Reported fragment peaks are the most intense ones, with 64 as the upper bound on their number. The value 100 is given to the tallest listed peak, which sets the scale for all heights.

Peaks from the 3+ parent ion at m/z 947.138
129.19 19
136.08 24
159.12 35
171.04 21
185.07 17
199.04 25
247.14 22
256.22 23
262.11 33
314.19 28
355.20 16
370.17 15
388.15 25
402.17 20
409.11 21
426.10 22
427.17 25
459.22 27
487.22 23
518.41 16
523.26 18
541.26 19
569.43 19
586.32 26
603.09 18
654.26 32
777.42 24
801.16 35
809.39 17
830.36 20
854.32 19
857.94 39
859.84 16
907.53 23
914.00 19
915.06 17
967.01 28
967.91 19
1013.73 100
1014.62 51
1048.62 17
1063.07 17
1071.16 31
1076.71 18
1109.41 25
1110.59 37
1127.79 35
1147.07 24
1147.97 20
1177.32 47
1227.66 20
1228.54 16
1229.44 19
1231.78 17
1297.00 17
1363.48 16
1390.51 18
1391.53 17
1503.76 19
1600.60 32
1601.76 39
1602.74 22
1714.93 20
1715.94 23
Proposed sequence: GGSWVVIDPTINPLYMELYADKDSR (99%)
Chemical formula: C128H195N31O40S
Theoretical neutral mass: 2838.3898 Da
Explained intensity: 46%
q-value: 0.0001
From protein: acetyl-CoA carboxylase (LOC108715603, A0A1L8HZX3)
Organism: Xenopus laevis
Order taken from the database: S3-W4, P9-I11, M16-L18, Y19-A20, D21-D23, S24-R25
Peak identities: 136.08 = imm Y, 159.12 = imm W, 262.11 = y2, 370.17 = b4-H2O, 388.15 = b4, 459.22 = a5, 487.22 = b5, 586.32 = b6, 801.16 = y13(2+), 854.32 = y7, 857.94 = y14(2+), 1013.73 = y17(2+), 1071.16 = y18(2+), 1110.59 = b20(2+), 1127.79 = y19(2+), 1177.32 = y20(2+), 1227.66 = y10, 1228.54 = y10 13C, 1363.48 = y23(2+), 1390.51 = y11, 1391.53 = y11 13C, 1503.76 = y12, 1600.60 = y13, 1601.76 = y13 13C

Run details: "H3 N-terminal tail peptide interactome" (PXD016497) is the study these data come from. The sample was obtained from Xenopus laevis. The sample: material: egg extract; extract: biotinylated H3.3 N-terminal tail peptide pull-down, streptavidin beads. Digested with trypsin. Spectra were recorded on Orbitrap Fusion using HCD fragmentation. Low-resolution MS/MS; allow 0.5 m/z on fragment masses.